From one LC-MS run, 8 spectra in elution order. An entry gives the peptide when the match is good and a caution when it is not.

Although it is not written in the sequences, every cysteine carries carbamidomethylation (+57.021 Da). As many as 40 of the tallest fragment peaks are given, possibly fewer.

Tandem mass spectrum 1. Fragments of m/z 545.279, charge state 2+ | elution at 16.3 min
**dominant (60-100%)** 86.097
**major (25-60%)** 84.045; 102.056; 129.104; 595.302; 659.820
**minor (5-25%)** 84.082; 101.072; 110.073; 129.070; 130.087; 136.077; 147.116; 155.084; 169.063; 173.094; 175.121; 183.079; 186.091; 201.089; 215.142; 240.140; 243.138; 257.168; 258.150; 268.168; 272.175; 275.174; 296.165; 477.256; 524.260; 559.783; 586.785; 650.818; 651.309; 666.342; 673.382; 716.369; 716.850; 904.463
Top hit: GQGSSPVAMQK (90%)
Calculated mass: 1088.5284 Da
Share of listed intensity explained: 38%
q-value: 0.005
Organism: Homo sapiens
Observed mass: 1088.543 Da
Order not shown by the fragments: G1-Q2, G3-S5, P6-V7, A8-M9
Peaks accounted for:
| m/z | ion |
|---|---|
| 84.045 | immonium Q-17 |
| 84.082 | immonium K-17 |
| 101.072 | immonium Q |
| 129.104 | y1-18 |
| 130.087 | y1-17 |
| 147.116 | y1 |
| 169.063 | b2-17 |
| 186.091 | b2 |
| 258.150 | y2-17 |
| 275.174 | y2 |
| 477.256 | y4 |
| 595.302 | b7-18 |
| 666.342 | b8-18 |
| 673.382 | y6 |
| 904.463 | y9 |

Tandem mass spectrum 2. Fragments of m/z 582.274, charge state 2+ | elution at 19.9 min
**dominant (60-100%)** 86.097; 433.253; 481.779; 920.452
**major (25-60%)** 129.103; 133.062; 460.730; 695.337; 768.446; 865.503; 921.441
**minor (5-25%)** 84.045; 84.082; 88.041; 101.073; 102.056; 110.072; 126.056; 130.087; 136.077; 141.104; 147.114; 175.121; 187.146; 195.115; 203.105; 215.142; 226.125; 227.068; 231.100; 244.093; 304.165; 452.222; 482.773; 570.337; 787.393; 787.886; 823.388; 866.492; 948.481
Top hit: DQPQFQNMR (75%)
Observed mass: 1162.533 Da
Peaks accounted for:
| m/z | ion |
|---|---|
| 84.045 | immonium Q-17 |
| 88.041 | a1 |
| 101.073 | immonium Q |
| 175.121 | y1 |
| 227.068 | b2-17 |
| 244.093 | b2 |
| 460.730 | y7^2 |
| 695.337 | y5 |
| 823.388 | y6 |
| 920.452 | y7 |

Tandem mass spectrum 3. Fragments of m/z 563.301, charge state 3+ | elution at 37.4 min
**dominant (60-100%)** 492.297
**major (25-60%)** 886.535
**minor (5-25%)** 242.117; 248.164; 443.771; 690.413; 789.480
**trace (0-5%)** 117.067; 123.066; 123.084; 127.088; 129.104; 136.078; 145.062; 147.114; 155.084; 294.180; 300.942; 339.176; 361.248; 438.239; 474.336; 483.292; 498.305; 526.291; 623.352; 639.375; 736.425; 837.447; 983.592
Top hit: no confident match
Observed mass: 1686.881 Da

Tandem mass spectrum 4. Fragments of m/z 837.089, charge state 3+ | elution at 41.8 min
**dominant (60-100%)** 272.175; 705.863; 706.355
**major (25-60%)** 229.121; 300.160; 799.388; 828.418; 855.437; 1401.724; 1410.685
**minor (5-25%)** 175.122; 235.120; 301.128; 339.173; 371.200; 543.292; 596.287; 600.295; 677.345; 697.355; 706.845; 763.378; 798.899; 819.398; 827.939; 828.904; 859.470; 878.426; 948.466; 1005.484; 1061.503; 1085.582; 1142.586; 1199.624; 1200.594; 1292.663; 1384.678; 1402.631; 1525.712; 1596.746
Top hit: unknown
Observed mass: 2508.245 Da

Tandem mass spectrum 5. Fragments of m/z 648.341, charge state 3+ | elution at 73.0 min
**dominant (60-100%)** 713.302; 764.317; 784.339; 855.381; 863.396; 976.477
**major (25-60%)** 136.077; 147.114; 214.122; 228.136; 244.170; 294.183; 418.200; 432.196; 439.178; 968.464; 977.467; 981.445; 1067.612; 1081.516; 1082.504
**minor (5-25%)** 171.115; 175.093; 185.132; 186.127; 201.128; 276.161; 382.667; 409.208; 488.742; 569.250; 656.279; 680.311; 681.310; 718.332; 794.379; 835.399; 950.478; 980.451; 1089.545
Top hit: unknown
Observed mass: 1942.001 Da

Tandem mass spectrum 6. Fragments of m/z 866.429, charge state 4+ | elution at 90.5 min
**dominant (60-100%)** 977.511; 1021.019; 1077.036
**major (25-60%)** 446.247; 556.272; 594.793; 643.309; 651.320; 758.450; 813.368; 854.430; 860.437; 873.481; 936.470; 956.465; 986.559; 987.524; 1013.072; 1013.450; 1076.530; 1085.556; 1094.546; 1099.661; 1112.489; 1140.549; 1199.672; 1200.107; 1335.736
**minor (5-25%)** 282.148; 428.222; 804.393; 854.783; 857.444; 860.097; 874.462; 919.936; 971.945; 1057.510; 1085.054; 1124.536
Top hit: no confident match
Observed mass: 3461.687 Da

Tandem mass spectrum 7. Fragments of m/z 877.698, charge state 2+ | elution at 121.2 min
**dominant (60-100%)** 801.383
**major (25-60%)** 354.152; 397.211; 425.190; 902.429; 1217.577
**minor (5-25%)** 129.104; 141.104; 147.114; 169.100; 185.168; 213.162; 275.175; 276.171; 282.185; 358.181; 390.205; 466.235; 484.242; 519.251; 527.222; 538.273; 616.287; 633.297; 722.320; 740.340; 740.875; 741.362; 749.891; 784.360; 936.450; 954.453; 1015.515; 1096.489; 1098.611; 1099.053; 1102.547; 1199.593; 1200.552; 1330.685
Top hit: unknown
Observed mass: 1753.381 Da

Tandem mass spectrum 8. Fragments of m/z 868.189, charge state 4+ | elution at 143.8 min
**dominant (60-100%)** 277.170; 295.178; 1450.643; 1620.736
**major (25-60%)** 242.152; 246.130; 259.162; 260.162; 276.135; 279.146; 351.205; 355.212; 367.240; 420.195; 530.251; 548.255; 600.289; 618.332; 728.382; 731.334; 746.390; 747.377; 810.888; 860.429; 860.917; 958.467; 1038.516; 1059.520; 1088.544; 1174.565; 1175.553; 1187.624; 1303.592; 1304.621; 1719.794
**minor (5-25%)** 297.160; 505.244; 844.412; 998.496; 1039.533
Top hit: no confident match
Observed mass: 3468.727 Da

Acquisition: The origin of the sample is Homo sapiens. The sample: strain: HK-2; material: cells. The digest was prepared with trypsin. Instrument = Q Exactive; fragmentation = HCD.